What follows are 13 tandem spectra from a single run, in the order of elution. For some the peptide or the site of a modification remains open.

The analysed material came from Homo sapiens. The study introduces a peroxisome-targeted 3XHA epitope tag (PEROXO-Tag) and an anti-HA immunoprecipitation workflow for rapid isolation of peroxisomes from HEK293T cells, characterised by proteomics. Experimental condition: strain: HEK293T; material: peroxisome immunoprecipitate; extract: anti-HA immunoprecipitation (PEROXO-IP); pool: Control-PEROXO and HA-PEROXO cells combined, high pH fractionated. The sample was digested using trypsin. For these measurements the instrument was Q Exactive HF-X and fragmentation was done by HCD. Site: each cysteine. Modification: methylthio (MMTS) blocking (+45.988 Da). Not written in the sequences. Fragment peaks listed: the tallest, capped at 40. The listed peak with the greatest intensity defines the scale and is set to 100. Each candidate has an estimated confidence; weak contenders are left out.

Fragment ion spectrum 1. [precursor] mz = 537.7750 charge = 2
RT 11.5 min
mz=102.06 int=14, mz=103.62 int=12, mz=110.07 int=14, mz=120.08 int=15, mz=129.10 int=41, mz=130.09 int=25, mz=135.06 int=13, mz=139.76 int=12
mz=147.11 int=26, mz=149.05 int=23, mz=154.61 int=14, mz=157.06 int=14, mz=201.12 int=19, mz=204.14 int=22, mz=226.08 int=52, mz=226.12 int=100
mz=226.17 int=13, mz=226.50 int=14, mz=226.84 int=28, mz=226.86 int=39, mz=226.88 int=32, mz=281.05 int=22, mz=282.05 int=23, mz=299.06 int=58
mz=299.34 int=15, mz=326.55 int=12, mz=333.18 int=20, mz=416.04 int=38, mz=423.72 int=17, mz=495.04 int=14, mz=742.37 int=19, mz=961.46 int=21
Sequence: LDELRDEGK [85%]
Matched peaks: 129.10 (y1-H2O), 147.11 (y1), 130.09 (y1-NH3), 204.14 (y2), 961.46 (y8), 333.18 (y3), 201.12 (a2), 742.37 (b6), 423.72 (y7^2), 102.06 (immonium E)

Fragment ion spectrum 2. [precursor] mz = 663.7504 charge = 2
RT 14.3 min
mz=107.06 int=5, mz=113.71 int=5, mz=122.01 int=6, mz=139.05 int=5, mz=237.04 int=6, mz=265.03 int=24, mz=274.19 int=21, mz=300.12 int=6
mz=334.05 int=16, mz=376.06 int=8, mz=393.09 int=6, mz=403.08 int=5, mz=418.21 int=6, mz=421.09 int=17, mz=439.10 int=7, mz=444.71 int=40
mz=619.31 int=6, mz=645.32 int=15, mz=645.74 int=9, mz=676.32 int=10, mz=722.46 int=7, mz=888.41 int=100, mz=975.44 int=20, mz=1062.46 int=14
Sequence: CDSSPDSAEDVR [90%]
Matched peaks: 888.41 (y8), 444.71 (y8^2), 265.03 (b2), 274.19 (y2), 975.44 (y9), 421.09 (b4-H2O), 334.05 (b3-H2O), 1062.46 (y10), 676.32 (y6), 439.10 (b4), 122.01 (a1), 237.04 (a2), 300.12 (SPD internal)

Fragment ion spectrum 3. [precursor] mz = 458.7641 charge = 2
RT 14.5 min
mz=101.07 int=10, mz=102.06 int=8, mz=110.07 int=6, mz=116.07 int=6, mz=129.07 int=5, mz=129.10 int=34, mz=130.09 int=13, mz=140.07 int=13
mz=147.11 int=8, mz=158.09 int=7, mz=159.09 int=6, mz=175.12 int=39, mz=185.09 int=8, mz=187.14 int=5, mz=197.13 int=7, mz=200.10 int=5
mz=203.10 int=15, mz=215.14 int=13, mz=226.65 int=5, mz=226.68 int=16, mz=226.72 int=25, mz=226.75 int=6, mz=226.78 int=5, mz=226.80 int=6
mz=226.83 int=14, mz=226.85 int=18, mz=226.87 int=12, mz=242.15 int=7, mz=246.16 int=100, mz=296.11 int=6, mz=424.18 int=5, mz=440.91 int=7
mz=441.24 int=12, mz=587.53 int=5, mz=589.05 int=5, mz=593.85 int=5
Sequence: no confident match

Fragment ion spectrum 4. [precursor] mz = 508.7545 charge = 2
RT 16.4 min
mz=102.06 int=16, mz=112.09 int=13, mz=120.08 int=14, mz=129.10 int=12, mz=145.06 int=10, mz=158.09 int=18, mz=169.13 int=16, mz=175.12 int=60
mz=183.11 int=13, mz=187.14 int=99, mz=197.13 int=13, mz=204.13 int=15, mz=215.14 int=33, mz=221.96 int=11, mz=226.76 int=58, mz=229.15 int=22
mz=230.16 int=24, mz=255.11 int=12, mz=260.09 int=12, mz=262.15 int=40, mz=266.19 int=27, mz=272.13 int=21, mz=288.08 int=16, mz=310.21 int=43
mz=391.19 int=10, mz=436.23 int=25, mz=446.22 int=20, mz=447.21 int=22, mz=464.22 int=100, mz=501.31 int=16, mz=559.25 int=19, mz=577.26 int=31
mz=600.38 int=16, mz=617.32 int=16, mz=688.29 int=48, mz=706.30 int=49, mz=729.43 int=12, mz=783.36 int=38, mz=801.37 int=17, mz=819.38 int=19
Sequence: DDGELPKSR [60%]
Matched peaks: 175.12 (y1), 262.15 (y2), 158.09 (y1-NH3), 102.06 (immonium E), 288.08 (b3), 600.38 (y5), 112.09 (immonium R-NH3), 729.43 (y6), 260.09 (a3)

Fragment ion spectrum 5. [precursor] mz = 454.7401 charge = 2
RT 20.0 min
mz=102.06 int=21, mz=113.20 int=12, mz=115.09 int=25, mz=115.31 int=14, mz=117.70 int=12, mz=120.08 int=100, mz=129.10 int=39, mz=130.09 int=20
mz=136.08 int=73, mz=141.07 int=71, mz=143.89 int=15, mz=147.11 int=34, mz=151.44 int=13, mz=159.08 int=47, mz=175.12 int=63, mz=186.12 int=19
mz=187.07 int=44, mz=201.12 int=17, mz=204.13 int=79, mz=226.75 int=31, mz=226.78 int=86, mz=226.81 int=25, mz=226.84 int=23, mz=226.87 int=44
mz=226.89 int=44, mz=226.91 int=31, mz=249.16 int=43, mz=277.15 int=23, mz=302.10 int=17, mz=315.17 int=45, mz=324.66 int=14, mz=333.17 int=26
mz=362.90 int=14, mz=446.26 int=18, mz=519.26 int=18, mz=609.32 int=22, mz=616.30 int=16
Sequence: ADLYLEGK [95%]
Matched peaks: 204.13 (y2), 136.08 (immonium Y), 159.08 (a2), 315.17 (y3-H2O), 187.07 (b2), 129.10 (y1-H2O), 147.11 (y1), 333.17 (y3), 609.32 (y5), 102.06 (immonium E), 130.09 (y1-NH3), 186.12 (y2-H2O), 446.26 (y4)

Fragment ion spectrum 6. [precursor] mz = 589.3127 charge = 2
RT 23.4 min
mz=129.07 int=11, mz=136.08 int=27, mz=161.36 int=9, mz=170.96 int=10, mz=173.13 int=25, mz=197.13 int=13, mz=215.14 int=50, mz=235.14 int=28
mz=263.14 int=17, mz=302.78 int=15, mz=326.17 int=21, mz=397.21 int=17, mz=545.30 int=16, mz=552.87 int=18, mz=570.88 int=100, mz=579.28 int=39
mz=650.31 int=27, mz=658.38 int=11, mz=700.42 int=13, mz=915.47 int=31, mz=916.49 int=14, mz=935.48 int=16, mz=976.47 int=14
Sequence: unidentified

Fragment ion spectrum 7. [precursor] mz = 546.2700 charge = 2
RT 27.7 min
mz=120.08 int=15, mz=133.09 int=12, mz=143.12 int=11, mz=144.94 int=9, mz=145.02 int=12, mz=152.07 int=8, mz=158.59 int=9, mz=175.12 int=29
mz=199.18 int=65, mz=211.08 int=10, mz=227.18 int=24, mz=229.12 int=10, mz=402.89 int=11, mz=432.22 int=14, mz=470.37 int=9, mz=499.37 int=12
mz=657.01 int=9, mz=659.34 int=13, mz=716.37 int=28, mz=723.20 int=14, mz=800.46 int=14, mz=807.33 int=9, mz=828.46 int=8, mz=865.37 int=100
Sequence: LLCGGGIAADR [99%]
Matched peaks: 865.37 (y9), 199.18 (a2), 175.12 (y1), 716.37 (y8), 227.18 (b2), 432.22 (y4)

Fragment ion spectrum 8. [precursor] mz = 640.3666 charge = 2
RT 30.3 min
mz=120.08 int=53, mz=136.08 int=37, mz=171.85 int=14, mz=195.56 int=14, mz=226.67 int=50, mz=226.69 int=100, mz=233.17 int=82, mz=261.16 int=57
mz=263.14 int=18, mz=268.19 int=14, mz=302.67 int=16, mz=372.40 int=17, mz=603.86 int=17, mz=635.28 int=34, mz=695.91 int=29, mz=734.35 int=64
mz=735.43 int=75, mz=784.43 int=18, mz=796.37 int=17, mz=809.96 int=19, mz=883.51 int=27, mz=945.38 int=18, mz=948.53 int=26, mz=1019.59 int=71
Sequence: FLANVSTVLTSK [70%]
Matched peaks: 233.17 (a2), 735.43 (y7), 1019.59 (y10), 261.16 (b2), 120.08 (immonium F), 948.53 (y9)

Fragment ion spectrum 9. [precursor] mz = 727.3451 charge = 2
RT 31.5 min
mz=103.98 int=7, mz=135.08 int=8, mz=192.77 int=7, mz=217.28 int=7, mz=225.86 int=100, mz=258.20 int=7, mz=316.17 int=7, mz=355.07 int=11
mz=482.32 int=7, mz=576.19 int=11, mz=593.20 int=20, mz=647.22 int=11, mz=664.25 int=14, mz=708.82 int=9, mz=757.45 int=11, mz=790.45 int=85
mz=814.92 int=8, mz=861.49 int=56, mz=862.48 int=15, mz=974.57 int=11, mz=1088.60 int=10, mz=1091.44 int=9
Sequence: SCENLAPFNTALK [90%]
Matched peaks: 790.45 (y7), 861.49 (y8), 593.20 (b5), 664.25 (b6), 576.19 (b5-NH3), 974.57 (y9), 647.22 (b6-NH3), 1088.60 (y10), 316.17 (APF internal)

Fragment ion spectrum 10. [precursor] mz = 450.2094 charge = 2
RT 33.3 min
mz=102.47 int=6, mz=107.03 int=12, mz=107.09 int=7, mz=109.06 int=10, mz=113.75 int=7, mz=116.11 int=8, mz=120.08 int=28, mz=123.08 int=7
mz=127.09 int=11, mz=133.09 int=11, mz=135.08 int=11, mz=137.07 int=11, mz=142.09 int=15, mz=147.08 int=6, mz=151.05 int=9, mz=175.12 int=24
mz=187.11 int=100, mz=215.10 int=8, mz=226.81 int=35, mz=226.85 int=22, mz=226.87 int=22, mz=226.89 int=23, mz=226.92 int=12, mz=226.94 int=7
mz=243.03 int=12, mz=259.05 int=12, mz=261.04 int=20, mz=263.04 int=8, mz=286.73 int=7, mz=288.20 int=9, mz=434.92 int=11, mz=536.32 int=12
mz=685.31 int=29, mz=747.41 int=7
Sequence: DVCTFLR [95%]
Matched peaks: 187.11 (a2), 685.31 (y5), 120.08 (immonium F), 175.12 (y1), 536.32 (y4), 288.20 (y2), 215.10 (b2)

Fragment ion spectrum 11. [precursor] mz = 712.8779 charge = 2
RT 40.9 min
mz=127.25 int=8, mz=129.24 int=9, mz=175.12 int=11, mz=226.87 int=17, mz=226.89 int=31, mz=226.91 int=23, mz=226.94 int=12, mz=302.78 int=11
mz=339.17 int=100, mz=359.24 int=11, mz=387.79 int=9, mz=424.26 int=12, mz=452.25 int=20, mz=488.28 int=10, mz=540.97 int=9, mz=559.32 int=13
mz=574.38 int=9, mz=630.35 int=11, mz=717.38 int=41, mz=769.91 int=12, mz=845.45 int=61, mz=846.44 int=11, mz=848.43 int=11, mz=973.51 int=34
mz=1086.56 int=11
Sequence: no confident match

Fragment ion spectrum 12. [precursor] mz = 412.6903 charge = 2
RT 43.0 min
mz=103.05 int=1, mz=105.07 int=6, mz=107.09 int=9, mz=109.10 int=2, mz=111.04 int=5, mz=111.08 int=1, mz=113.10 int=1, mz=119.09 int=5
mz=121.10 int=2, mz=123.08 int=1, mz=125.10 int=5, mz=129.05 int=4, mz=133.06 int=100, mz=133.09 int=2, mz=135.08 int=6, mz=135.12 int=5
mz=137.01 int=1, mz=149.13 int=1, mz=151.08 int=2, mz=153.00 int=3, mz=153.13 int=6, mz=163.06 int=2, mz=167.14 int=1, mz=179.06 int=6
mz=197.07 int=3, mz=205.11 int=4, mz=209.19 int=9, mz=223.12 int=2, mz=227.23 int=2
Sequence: not identified

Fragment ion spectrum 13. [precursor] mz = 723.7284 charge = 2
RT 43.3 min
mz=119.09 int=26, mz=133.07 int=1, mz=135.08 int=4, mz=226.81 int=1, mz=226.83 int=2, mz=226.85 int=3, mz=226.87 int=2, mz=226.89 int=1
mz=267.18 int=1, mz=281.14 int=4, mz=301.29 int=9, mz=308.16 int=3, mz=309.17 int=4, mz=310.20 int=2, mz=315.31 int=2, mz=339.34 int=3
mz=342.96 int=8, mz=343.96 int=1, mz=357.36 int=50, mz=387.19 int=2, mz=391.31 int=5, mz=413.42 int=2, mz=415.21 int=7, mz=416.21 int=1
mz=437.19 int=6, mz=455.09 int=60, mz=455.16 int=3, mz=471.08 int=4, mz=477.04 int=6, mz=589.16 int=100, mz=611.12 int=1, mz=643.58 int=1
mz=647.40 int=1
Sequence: no confident match